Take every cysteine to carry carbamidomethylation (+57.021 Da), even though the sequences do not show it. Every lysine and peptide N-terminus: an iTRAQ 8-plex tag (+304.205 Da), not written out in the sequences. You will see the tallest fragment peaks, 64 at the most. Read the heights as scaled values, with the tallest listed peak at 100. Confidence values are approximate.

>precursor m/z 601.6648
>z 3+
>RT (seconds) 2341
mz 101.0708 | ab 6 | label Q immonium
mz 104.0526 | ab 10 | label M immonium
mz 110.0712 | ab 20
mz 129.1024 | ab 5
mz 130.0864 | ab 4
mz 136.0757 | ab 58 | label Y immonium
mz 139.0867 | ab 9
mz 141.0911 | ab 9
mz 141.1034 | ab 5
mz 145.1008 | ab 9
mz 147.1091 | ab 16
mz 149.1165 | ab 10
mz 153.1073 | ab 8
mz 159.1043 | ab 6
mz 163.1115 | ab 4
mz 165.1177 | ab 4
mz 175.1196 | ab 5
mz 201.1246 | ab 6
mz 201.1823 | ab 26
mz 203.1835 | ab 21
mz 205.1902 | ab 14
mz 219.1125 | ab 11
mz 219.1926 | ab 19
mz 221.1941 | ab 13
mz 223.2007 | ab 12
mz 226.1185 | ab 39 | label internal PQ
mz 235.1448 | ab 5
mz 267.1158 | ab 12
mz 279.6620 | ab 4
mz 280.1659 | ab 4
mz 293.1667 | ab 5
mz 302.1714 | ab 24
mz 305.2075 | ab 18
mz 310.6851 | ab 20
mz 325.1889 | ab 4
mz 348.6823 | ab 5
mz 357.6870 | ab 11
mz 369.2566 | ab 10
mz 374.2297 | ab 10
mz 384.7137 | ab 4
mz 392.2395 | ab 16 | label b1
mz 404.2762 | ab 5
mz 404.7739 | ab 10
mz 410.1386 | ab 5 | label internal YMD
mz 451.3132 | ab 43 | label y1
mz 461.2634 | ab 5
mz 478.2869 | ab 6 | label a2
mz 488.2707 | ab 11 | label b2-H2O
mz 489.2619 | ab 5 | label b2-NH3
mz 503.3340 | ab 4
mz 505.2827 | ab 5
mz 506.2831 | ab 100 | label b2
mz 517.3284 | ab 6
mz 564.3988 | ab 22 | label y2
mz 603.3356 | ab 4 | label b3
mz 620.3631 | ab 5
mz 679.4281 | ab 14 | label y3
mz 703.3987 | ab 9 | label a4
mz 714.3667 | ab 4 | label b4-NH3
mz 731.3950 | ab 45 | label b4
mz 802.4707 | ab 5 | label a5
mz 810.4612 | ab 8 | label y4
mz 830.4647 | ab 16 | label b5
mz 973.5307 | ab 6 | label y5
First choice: SNPQVYMDIK
Confidence in the match: very strong
Calculated mass: 1801.9858 Da | Mass error: -7.3 ppm | Share of listed intensity explained: 51% | Cleavages seen: 9 of 9 | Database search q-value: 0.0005 | Stretches of unproven order: none

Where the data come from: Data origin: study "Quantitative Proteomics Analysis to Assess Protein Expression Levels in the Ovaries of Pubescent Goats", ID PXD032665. The biological source of the sample is Capra hircus. Experimental condition: strain: Anhui white goat; material: ovary; itraq mix: prepubertal and pubertal ovaries. Digestion protease: trypsin. MS used: Q Exactive HF.